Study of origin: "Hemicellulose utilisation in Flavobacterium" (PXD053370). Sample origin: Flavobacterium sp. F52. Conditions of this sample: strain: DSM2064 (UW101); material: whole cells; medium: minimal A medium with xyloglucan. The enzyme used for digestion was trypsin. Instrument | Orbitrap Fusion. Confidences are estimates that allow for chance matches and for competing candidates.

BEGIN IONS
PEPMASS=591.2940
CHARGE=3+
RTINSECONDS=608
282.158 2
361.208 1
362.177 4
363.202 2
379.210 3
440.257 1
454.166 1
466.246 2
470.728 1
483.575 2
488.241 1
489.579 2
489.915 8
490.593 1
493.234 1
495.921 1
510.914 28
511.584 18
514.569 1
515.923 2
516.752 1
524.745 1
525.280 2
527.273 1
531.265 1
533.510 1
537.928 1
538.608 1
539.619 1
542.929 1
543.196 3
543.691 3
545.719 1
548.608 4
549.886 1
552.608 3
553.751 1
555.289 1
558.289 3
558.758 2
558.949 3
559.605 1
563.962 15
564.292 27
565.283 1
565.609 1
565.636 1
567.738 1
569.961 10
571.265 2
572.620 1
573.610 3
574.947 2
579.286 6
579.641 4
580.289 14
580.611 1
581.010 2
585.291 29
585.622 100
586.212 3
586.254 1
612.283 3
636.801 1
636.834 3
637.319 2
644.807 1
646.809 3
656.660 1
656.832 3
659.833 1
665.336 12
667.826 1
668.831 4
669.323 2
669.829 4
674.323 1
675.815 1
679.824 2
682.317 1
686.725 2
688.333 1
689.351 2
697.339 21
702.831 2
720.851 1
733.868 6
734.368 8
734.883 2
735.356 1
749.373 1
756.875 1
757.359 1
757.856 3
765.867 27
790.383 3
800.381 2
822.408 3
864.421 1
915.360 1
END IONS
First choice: QLHGLTM[+15.9949]HSERPGHR
Estimated confidence: very high
Modifications: oxidation on M7 | Formula: C73H118N28O22S | Calculated monoisotopic mass: 1770.8696 Da | Cleavages seen: 7 of 14 | Measured neutral mass: 1770.860 Da | Order taken from the database: T6-M7, H8-R11, P12-R15
Peak annotations:
362.177 → b3-NH3
379.210 → b3
466.246 → y4
488.241 → y8²⁺
510.914 → y13³⁺
548.608 → y14³⁺
569.961 → p-CH4SO³⁺
580.289 → y10-CH4SO²⁺
585.291 → p-H2O³⁺
585.622 → p-NH3³⁺
612.283 → y10²⁺
644.807 → b11-H2O²⁺
659.833 → y11-H2O²⁺
665.336 → y12-CH4SO²⁺
668.831 → y11²⁺
688.333 → y12-H2O²⁺
697.339 → y12²⁺
733.868 → y13-CH4SO²⁺
734.368 → y6-NH3
756.875 → y13-H2O²⁺
757.359 → y13-NH3²⁺
765.867 → y13²⁺
790.383 → b14-H2O²⁺
822.408 → y14²⁺